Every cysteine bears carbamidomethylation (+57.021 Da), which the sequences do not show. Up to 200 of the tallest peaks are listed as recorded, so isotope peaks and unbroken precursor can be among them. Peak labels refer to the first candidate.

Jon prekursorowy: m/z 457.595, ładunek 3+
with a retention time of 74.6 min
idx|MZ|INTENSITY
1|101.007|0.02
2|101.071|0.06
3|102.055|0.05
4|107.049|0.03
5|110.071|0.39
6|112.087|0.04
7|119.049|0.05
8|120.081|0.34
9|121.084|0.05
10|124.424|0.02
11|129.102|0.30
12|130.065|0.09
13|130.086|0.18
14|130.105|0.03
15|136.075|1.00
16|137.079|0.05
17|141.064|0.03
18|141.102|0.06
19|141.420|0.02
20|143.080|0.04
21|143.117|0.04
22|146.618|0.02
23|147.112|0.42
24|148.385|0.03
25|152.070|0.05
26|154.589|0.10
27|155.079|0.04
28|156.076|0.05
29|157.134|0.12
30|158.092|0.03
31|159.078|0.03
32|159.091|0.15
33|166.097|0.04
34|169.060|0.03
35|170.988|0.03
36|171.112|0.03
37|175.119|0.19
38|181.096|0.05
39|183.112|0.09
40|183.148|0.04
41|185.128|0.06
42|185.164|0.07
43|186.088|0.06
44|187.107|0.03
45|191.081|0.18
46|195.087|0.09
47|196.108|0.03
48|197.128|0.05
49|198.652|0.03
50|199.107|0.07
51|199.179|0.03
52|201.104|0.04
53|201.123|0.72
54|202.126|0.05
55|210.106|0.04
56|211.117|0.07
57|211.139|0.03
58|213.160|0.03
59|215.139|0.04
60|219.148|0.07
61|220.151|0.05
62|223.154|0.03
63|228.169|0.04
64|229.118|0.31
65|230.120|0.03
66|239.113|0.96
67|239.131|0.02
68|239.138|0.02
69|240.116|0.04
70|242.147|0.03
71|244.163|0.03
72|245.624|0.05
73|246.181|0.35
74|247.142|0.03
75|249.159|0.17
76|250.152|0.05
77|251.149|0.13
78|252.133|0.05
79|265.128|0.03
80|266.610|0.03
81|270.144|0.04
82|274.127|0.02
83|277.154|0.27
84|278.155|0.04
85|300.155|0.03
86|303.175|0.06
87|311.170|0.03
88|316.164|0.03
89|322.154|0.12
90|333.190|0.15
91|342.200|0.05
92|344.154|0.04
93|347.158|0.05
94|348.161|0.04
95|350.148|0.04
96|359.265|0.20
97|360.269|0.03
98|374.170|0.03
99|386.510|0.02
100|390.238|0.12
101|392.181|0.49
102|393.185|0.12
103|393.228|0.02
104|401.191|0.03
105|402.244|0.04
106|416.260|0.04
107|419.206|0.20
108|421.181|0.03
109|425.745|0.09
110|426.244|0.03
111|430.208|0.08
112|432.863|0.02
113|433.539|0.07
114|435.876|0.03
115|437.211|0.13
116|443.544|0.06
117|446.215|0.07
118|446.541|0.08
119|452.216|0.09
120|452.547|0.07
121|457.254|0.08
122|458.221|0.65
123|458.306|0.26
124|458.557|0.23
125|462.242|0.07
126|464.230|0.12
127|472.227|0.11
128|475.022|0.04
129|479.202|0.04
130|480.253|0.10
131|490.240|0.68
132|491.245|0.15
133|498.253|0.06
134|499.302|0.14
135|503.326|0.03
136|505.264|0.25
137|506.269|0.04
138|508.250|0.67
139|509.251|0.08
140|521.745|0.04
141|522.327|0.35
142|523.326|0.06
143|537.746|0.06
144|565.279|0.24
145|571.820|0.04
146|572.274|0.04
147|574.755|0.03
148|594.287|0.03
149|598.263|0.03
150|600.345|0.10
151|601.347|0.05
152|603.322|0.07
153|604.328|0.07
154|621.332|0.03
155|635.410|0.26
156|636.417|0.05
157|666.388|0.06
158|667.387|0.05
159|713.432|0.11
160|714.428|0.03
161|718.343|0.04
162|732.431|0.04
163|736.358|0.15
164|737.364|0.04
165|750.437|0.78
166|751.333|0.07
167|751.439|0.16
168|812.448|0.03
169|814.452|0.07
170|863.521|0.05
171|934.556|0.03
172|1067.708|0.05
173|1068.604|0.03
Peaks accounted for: 110.071 imm. H; 129.102 y1-H2O; 130.086 y1-NH3; 130.105 y1-H2O isotope; 136.075 imm. Y; 137.079 imm. Y isotope; 147.112 y1; 157.134 internal AI-CO; 171.112 internal TP-CO; 181.096 internal TP-H2O; 185.128 internal AI; 185.164 internal LV-CO; 199.107 internal TP; 201.123 internal ID-CO; 202.126 internal ID-CO isotope; 210.106 b4-H2O^2+; 211.117 a2; 213.160 internal LV; 228.169 y2-H2O; 229.118 internal ID; 230.120 internal ID isotope; 239.113 b2; 240.116 b2 isotope; 245.624 b5-H2O^2+; 246.181 y2; 249.159 internal LY-CO; 252.133 internal PTA-H2O; 270.144 internal PTA; 277.154 internal LY; 278.155 internal LY isotope; 300.155 internal TPT; 311.170 b6^2+; 342.200 internal IDL; 359.265 y3; 360.269 y3 isotope; 390.238 internal LYL; 392.181 internal DLY; 393.185 internal DLY isotope; 419.206 b4-H2O; 437.211 b4; 480.253 a5; 490.240 b5-H2O; 491.245 b5-H2O isotope; 498.253 internal PTAID; 505.264 internal IDLY; 506.269 internal IDLY isotope; 508.250 b5; 509.251 b5 isotope; 522.327 y4; 523.326 y4 isotope; 603.322 b6-H2O; 621.332 b6; 635.410 y5; 636.417 y5 isotope; 718.343 b7-H2O; 732.431 y6-H2O; 736.358 b7; 737.364 b7 isotope; 750.437 y6; 751.439 y6 isotope; 863.521 y7; 934.556 y8
Suggested sequence: HTPTAIDLYLVK
How sure: 0.99
PTMs: none
Cleavages seen: 9 of 11
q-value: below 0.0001
Protein match: Uncharacterized protein (AXG93_1865s1270, A0A176WGR3)
Position in protein: 477-488
Taxon: Marchantia polymorpha
Precursor neutral mass: 1369.763 Da
Stretches of unproven order: H1-T2, P3-T4

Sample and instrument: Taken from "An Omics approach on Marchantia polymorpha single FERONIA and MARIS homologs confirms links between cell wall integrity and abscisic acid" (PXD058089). The material is from Marchantia polymorpha. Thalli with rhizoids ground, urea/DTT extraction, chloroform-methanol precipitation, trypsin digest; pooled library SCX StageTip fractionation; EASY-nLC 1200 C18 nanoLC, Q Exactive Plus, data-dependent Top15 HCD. Sample conditions: run type: fraction series; material: thallus with rhizoids; pooled conditions: Tak-1, Tak-2, Mpfer-1, Mpmri-1; extract: strong cation exchange fractionation; fraction: SCX fraction 8. enzyme=trypsin. Acquisition: HCD on Q Exactive Plus.